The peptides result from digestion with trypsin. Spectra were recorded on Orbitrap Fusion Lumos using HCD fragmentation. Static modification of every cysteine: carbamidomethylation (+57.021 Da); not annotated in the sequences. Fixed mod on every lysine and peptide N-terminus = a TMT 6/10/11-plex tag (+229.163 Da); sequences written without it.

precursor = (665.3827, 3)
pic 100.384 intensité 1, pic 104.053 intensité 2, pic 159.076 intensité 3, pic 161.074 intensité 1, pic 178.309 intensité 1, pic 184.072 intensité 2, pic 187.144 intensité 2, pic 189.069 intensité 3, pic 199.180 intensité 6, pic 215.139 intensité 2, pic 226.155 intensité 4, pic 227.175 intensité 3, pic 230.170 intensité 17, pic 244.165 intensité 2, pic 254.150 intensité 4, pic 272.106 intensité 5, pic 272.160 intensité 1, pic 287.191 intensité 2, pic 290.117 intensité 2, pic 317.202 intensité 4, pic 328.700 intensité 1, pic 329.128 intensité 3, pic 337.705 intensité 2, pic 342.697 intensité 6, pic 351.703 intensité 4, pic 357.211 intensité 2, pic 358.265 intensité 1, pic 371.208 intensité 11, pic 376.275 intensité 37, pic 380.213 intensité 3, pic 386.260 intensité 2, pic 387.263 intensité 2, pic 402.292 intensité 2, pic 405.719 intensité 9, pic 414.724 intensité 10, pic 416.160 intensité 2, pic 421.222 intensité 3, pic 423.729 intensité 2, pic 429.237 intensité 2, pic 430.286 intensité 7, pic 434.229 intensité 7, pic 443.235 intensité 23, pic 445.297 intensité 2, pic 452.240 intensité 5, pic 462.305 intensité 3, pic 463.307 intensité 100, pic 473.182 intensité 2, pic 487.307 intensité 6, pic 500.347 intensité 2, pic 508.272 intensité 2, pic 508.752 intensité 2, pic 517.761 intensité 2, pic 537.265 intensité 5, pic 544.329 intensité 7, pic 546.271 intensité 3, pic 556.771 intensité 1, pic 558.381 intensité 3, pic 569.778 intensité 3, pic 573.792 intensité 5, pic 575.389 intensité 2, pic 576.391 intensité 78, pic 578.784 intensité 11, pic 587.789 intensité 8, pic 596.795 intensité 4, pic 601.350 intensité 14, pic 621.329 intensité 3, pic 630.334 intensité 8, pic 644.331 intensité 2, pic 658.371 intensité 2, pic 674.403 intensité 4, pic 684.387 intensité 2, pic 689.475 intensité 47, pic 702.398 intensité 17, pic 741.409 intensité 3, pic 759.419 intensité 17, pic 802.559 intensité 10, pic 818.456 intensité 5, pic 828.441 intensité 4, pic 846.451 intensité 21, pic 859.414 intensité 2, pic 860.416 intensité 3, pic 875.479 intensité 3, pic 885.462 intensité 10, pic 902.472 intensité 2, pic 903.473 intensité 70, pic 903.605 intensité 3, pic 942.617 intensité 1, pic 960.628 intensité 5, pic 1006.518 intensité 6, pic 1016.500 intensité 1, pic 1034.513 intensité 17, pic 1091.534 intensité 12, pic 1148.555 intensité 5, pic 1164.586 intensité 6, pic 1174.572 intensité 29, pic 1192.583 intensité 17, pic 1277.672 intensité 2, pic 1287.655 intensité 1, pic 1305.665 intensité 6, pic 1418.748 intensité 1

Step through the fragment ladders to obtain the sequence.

Neutral precursor mass: 1993.126 Da, from m/z 665.3827 at charge 3+.

Series: y; read from: C-terminus; start: water plus a proton (19.018):
y1 376.275: +357.257 = K(+229.16)
y2 463.307: +87.032 = S
y3 576.391: +113.084 = L/I
y4 689.475: +113.084 = L/I
y5 802.559: +113.084 = L/I
y6 903.605: +101.046 = T
y7 960.628: +57.023 = G
The last y ion falls 1033.51 short of MH+, which corresponds to a stretch that the mass alone does not identify

b ladder (N-terminus first), start = proton (1.007):
b1 317.202: +316.195 = S with the terminal +229.16
b2 430.286: +113.084 = L/I
b3 487.307: +57.021 = G
b4 544.329: +57.022 = G
b5 601.350: +57.021 = G
b6 702.398: +101.048 = T
b7 759.419: +57.021 = G
b8 846.451: +87.032 = S
b9 903.473: +57.022 = G
b10 1034.513: +131.040 = M
b11 1091.534: +57.021 = G
b12 1192.583: +101.049 = T
b13 1305.665: +113.082 = L/I
b14 1418.748: +113.083 = L/I
Delta mass, final b ion to full peptide (MH+ minus water): 557.37 = a stretch that the mass alone does not identify

The peptide matched here is SLGGGTGSGMGTLLISK; its mass is calculated as 1993.128 Da. The steps do not tell L from I, so the letters chosen there are not shown by the ladders.

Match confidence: 0.99
Peak labels:
376.28	y1
463.31	y2
576.39	y3
689.48	y4
802.56	y5
903.61	y6
960.63	y7
317.20	b1
430.29	b2
487.31	b3
544.33	b4
601.35	b5
702.40	b6
759.42	b7
846.45	b8
903.47	b9
1034.51	b10
1091.53	b11
1192.58	b12
1305.67	b13
1418.75	b14
358.27	y1-H2O
445.30	y2-H2O
558.38	y3-H2O
942.62	y7-H2O
684.39	b6-H2O
741.41	b7-H2O
828.44	b8-H2O
885.46	b9-H2O
1016.50	b10-H2O
1174.57	b12-H2O
1287.66	b13-H2O
402.29	a2
674.40	a6
818.46	a8
875.48	a9
1006.52	a10
1164.59	a12
1277.67	a13
159.08	internal GT
161.07	internal GM-CO
187.14	internal TL-CO
189.07	internal GM
199.18	internal LL-CO
215.14	internal TL
227.18	internal LL
254.15	internal GTL-H2O
272.11	internal MGT-H2O
272.16	internal GTL
290.12	internal MGT
104.05	imm. M
230.17	intact tag